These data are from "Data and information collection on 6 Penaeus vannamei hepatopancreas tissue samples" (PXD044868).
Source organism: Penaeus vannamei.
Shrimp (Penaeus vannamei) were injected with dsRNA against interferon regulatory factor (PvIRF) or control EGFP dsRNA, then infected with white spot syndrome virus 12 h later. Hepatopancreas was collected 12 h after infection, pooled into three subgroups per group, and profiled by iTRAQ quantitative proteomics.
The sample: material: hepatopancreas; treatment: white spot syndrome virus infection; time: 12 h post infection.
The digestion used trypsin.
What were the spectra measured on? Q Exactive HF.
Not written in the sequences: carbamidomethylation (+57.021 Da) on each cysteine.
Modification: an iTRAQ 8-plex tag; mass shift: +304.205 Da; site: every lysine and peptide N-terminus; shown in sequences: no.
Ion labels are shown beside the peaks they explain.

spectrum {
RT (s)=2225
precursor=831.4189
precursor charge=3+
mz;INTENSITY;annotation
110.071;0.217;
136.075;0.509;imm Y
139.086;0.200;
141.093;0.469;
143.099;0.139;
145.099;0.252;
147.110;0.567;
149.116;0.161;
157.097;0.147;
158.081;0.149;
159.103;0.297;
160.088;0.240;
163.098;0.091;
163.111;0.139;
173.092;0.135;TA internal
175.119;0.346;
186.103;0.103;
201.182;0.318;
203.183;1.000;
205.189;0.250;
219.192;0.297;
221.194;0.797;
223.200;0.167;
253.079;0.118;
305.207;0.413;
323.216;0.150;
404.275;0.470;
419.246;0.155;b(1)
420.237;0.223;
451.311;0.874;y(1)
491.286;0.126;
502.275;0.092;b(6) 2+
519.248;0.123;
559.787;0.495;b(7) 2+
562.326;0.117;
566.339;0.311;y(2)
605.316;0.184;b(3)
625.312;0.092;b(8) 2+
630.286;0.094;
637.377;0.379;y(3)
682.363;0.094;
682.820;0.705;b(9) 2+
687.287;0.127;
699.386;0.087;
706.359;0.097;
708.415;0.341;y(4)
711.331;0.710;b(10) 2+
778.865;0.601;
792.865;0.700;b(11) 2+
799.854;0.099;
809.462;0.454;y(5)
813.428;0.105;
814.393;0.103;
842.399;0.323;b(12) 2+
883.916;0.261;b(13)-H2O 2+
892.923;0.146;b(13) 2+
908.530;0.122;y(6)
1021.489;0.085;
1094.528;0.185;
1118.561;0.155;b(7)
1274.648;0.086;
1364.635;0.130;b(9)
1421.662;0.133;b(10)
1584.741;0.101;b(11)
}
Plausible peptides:
  NADRLEDMDGYVTAADK | near certain, 99%
Elemental formula: C91[13C]14H170N28[15N]2O37S | Precursor mass error: -5.0 ppm | From protein: Peptidase M60 domain-containing protein (C7M84_018882, A0A423SG64) | Position in protein: 602-618 | Protein's organism: Penaeus vannamei | Termini: one end was not made by the enzyme | Residues whose order the peaks leave open: A2-D3, R4-E6